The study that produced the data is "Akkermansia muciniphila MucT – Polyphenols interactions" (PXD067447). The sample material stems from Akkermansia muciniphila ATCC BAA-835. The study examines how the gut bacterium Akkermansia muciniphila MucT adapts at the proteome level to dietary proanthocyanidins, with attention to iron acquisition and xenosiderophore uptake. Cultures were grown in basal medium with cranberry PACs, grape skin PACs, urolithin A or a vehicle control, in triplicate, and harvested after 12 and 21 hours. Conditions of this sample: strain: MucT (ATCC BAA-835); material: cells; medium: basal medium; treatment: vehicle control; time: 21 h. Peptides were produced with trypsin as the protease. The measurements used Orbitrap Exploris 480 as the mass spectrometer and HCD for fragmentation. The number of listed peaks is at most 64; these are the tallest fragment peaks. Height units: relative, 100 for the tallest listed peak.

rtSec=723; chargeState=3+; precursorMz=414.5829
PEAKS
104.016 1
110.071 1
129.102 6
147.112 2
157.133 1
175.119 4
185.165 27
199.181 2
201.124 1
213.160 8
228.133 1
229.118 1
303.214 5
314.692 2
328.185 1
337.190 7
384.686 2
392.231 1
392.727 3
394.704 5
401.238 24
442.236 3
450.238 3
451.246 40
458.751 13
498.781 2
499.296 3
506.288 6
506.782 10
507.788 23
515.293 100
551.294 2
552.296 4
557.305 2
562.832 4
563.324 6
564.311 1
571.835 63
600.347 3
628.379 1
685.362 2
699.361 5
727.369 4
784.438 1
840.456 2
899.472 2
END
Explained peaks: 515.293: y_8²⁺ | 571.835: y_9²⁺ | 185.165: a_2 | 401.238: y_6²⁺ | 458.751: y_7²⁺ | 506.782: y_8-NH3²⁺ | 213.160: b_2 | 129.102: y_1-H2O | 563.324: y_9-NH3²⁺ | 506.288: y_8-H2O²⁺ | 303.214: y_2 | 562.832: y_9-H2O²⁺ | 392.727: y_6-NH3²⁺ | 450.238: y_7-NH3²⁺ | 899.472: y_7-NH3 | 147.112: y_1 | 228.133: internal-VQ | 392.231: y_6-H2O²⁺ | 229.118: internal-LD | 201.124: internal-LD-CO | 784.438: y_6-NH3 | 328.185: internal-LDV
Likeliest peptide: VLLDVQRDRK (confidence 0.99)
Modifications: none
Calculated monoisotopic mass: 1240.7252 Da
Bonds covered: 6 of 9
From protein: Ribosome hibernation promoting factor (Amuc_0999, B2UQU2)
Residues: 46-55
Protein's organism: Akkermansia muciniphila
Measured neutral mass: 1240.727 Da
Stretches of unproven order: V5-D8